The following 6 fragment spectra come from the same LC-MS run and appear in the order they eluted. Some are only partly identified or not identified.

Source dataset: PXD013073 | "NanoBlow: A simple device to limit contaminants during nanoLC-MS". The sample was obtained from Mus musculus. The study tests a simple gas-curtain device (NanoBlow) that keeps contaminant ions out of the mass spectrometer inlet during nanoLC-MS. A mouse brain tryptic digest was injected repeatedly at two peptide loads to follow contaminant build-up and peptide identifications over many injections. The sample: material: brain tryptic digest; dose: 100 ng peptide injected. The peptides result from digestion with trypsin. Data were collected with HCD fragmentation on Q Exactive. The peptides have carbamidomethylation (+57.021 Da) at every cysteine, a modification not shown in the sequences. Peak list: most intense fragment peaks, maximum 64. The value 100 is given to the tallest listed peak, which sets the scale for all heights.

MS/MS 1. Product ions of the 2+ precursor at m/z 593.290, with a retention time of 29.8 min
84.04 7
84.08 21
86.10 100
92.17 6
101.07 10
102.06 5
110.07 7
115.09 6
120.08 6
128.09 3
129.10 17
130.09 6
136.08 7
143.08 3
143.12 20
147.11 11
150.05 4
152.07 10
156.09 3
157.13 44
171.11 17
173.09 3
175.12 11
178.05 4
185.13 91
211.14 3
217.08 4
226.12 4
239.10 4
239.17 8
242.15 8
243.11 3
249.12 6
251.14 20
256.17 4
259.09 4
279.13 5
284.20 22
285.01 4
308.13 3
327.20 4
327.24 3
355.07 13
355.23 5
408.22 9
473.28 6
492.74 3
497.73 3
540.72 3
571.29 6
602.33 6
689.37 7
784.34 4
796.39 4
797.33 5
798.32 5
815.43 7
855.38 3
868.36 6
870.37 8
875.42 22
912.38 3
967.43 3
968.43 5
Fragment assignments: no ion series assigned
Call: not identified

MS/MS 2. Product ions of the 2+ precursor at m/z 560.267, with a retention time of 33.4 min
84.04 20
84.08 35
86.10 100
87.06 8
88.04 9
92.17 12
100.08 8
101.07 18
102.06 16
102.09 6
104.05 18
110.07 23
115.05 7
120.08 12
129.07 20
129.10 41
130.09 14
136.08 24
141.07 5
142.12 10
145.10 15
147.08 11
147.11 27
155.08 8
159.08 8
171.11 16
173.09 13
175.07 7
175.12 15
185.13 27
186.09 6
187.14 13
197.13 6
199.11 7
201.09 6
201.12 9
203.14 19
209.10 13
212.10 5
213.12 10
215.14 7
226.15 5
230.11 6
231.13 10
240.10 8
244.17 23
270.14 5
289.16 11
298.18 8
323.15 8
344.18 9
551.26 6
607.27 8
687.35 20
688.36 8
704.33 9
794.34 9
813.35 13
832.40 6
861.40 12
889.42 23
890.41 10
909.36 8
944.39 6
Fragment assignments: no ion series assigned
Call: unknown

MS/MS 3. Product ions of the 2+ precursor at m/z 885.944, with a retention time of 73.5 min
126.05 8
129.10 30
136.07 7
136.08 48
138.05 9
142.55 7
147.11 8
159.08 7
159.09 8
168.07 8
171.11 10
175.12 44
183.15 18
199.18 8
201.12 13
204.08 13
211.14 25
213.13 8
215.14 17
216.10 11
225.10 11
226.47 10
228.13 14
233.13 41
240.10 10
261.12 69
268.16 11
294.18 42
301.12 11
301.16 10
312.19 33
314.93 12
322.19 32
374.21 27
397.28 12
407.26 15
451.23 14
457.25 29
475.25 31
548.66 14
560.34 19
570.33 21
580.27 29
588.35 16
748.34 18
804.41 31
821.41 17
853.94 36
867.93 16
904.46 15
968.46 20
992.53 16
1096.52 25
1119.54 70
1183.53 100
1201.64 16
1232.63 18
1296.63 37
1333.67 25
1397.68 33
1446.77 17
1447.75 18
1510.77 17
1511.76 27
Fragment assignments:
mz,ion
136.08,Y immonium
175.12,y1+
183.15,internal-PL-CO
201.12,internal-IS
211.14,internal-PL
215.14,internal-LT
216.10,internal-SQ
233.13,a2+
261.12,b2+
294.18,internal-PLT-H2O
312.19,internal-PLT
322.19,y2+
374.21,b3+
451.23,y3+
457.25,b4-H2O+
475.25,b4+
560.34,a5+
570.33,b5-H2O+
580.27,y4+
588.35,b5+
804.41,y13++
821.41,y6+
853.94,parent-CH4SO++
904.46,y7-CH4SO+
968.46,y7+
1096.52,y8+
1183.53,y9+
1232.63,y10-CH4SO+
1296.63,y10+
1333.67,y11-CH4SO+
1397.68,y11+
1510.77,y12+
Call: YPLTISQM[Oxidation]QIEEFR [very high, 99%]
Monoisotopic mass: 1769.8658 Da | Organism: Mus musculus

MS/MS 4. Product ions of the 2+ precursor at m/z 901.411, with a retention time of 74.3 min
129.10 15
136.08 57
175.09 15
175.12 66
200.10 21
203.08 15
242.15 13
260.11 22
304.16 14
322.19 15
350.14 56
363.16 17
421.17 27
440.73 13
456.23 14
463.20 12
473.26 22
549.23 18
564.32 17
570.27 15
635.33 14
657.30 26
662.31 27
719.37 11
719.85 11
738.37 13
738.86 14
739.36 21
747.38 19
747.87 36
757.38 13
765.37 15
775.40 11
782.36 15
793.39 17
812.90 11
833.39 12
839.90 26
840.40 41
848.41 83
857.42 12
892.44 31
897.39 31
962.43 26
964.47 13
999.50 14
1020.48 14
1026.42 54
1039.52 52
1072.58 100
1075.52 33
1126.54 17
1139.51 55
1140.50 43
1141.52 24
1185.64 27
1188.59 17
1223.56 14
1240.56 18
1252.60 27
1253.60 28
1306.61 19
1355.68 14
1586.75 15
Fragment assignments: no ion series assigned
Call: unidentified

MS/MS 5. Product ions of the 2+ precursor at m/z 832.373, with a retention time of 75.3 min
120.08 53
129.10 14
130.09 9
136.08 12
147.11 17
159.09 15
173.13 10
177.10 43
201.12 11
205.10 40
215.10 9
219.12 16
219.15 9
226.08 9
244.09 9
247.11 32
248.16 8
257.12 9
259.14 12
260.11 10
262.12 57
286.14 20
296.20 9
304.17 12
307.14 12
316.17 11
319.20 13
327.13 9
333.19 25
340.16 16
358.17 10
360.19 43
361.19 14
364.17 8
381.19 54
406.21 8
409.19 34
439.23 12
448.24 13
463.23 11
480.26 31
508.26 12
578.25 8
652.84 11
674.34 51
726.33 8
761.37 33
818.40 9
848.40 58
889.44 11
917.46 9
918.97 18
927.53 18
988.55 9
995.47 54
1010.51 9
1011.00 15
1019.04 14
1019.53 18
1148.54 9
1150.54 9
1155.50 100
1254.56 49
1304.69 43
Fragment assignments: no ion series assigned
Call: no confident match

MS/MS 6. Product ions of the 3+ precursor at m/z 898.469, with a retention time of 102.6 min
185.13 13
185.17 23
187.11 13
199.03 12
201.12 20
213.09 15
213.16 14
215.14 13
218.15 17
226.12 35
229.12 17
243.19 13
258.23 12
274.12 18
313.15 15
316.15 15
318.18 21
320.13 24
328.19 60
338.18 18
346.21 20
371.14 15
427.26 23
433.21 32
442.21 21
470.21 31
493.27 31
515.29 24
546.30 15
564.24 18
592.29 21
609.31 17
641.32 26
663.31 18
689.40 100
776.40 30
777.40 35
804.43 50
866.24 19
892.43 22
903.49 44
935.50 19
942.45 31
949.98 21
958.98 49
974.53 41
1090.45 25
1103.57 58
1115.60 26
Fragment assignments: no ion series assigned
Call: no reliable match